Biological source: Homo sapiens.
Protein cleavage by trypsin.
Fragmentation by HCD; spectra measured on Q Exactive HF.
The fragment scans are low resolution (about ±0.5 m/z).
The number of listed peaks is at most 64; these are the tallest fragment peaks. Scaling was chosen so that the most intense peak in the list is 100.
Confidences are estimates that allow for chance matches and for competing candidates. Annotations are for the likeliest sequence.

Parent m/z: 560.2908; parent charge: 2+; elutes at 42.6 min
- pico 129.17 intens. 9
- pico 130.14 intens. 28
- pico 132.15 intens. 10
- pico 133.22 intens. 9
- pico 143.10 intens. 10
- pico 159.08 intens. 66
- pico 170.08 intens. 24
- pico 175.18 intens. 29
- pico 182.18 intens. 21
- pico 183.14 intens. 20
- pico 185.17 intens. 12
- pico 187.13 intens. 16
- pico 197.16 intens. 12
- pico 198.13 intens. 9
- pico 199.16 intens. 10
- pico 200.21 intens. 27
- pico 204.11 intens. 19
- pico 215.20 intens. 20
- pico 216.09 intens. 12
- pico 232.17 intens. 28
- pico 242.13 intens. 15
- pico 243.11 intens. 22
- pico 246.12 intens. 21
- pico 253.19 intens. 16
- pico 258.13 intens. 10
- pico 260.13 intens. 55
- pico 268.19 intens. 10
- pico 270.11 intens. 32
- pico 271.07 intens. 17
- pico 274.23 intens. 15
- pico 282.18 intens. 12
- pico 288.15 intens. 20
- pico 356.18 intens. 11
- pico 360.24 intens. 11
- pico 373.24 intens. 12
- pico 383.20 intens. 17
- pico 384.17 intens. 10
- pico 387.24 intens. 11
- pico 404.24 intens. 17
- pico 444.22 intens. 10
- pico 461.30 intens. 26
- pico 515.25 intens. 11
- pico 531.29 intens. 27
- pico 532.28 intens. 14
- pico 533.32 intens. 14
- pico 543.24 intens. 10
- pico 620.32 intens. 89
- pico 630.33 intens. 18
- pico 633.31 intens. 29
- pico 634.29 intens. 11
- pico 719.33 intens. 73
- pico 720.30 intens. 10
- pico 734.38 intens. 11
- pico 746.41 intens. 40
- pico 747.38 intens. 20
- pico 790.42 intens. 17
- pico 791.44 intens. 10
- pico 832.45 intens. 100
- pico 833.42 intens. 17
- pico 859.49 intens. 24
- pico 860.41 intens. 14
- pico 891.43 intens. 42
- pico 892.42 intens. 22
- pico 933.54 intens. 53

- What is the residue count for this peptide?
  10 amino acid residues.

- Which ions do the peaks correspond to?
    159.08 a(2)
  175.18 y(1)
  187.13 b(2)
  258.13 a(3)
  268.19 b(3)-H2O
  288.15 y(2)
  360.24 y(6)++
  373.24 a(4)
  383.20 b(4)-H2O
  719.33 b(7) or y(6)
  832.45 b(8)
  833.42 b(8) isotope
  933.54 y(8)

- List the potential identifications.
  EGVDGNFLLR
How sure: 0.95
Other contenders: none